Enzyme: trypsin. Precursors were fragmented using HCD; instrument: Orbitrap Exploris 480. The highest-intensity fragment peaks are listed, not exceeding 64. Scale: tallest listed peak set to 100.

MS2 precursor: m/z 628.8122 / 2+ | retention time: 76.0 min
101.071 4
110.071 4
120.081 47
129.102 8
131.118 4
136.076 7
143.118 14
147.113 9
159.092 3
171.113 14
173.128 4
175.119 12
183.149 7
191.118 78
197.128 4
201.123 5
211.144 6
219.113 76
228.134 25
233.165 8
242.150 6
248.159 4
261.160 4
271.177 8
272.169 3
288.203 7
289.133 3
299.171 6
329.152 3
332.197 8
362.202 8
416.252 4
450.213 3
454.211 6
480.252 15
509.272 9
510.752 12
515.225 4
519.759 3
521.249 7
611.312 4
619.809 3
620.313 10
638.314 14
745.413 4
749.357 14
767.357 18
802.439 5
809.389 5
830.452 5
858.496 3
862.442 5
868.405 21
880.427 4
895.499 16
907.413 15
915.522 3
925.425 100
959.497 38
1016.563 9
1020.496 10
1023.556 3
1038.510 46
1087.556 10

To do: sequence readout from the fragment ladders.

Given a precursor m/z of 628.8122 and a charge of 2+, the neutral mass equals 1255.610 Da.

y series from the C-terminal end, starting value H2O + H+ (19.018):
y1 147.113: +128.095 = K
y2 248.159: +101.046 = T
y3 362.202: +114.043 = N
y4 509.272: +147.070 = F
y5 638.314: +129.042 = E
y6 767.357: +129.043 = E
y7 868.405: +101.048 = T
y8 925.425: +57.020 = G
y9 1038.510: +113.085 = L/I
From: last y ion; to: whole peptide (MH+); difference: 218.11 = possibly A + F (order not shown)

In the b series, reading runs from the N-terminus and begins at a proton (1.007):
b2 219.113: +218.106 = possibly A + F (order not shown)
b3 332.197: +113.084 = L/I

So far the sequence reads [218.106]LGTEEFNTK, with masses in place of the unread parts. L = Leu or Ile.

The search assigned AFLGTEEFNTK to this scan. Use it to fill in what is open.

AF weighs 218.106, for the gap of 218.106.
Calculated mass 1255.608 Da; observed 1255.610 Da.

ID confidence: 0.99
Matched peaks: 147.113 -> y1, 248.159 -> y2, 362.202 -> y3, 509.272 -> y4, 638.314 -> y5, 767.357 -> y6, 868.405 -> y7, 925.425 -> y8, 1038.510 -> y9, 519.759 -> y9++, 219.113 -> b2, 332.197 -> b3, 129.102 -> y1-H2O, 907.413 -> y8-H2O, 454.211 -> y8-H2O++, 1020.496 -> y9-H2O, 510.752 -> y9-H2O++, 191.118 -> a2, 619.809 -> precursor-H2O++, 233.165 -> int(FL-CO), 261.160 -> int(FL), 120.081 -> immonium F
Likely also present: AVGAPIEVAGM[+15.9949]AR (2+), giving 171.113 -> b2, 175.119 -> y1, 228.134 -> b3, 299.171 -> b4, 450.213 -> y4, 521.249 -> y5, 749.357 -> y7, 862.442 -> y8, 959.497 -> y9, 1087.556 -> y11